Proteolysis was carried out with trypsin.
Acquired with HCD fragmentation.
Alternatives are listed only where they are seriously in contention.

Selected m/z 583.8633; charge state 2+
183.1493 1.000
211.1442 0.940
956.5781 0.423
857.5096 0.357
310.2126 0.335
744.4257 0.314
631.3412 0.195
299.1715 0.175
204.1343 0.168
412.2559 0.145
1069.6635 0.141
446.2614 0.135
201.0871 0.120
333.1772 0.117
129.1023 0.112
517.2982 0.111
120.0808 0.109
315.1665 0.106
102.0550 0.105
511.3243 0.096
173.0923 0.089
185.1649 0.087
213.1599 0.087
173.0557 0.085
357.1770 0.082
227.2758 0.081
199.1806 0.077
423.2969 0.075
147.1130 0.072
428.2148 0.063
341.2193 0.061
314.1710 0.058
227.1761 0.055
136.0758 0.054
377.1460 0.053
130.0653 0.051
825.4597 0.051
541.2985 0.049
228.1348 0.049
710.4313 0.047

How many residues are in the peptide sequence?
A total of 11 residues.

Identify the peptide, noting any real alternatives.
PLVILNALEGK
Reliability: 0.99

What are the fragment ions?
183.1493 = a(2) | 211.1442 = b(2) | 956.5781 = y(9) | 857.5096 = y(8) | 310.2126 = b(3) | 744.4257 = y(7) | 631.3412 = y(6) | 299.1715 = int LNA | 204.1343 = y(2) | 412.2559 = int ILNA | 1069.6635 = y(10) | 446.2614 = y(4) | 333.1772 = y(3) | 129.1023 = y(1)-H2O | 517.2982 = y(5) | 315.1665 = y(3)-H2O | 102.0550 = E immonium | 185.1649 = int LV-CO | 213.1599 = int LV | 199.1806 = int IL-CO | 423.2969 = b(4) | 147.1130 = y(1) | 428.2148 = int NALE | 341.2193 = int ILN | 314.1710 = int ALE | 227.1761 = int IL | 228.1348 = int LN

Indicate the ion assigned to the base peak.
The peak at m/z 183.1493 belongs to a(2), i.e. the first 2 residues (PL), charge 1+, minus CO.

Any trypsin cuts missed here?
No, none.

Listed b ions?
b2, b3 and b4.

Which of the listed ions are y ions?
y1, y2, y3, y4, y5, y6, y7, y8, y9 and y10.